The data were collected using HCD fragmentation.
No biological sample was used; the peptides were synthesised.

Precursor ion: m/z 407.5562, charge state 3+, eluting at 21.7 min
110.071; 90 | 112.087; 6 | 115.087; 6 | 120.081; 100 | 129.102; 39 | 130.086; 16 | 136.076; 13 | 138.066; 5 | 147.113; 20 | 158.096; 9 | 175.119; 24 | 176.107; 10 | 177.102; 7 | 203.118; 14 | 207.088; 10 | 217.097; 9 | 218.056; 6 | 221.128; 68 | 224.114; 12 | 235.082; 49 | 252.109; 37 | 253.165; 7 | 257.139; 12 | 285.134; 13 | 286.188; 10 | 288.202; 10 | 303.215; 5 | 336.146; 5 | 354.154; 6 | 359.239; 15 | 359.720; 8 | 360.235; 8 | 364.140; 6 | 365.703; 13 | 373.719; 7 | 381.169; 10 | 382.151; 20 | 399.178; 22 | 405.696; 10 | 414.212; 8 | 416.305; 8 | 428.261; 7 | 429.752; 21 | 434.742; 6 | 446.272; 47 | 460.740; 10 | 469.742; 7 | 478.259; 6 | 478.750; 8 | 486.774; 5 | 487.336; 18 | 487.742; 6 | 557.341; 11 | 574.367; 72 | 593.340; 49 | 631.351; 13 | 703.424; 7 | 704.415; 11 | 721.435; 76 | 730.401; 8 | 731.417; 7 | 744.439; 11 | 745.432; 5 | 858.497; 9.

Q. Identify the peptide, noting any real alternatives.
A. TFNHFSALRK
Confidence: 0.99
Could also be: n/a

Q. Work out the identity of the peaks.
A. y1 at 147.113 | y2 at 303.215 | y4 at 487.336 | y5 at 574.367 | y6 at 721.435 | y7 at 858.497 | y7(2+) at 429.752 | y8(2+) at 486.774 | y1-H2O at 129.102 | y1-NH3 at 130.086 | y2-NH3 at 286.188 | y5-NH3 at 557.341 | y6-H2O at 703.424 | y6-NH3 at 704.415 | y8-NH3(2+) at 478.259 | a2 at 221.128 | internal NH-CO at 224.114 | internal NH at 252.109 | internal HF-CO at 257.139 | internal HF at 285.134 | internal FNH at 399.178 | internal SALR at 428.261 | immonium H at 110.071 | immonium R-NH3 at 112.087 | immonium F at 120.081

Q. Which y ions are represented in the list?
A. y1, y2, y4, y5, y6, y7 and y8.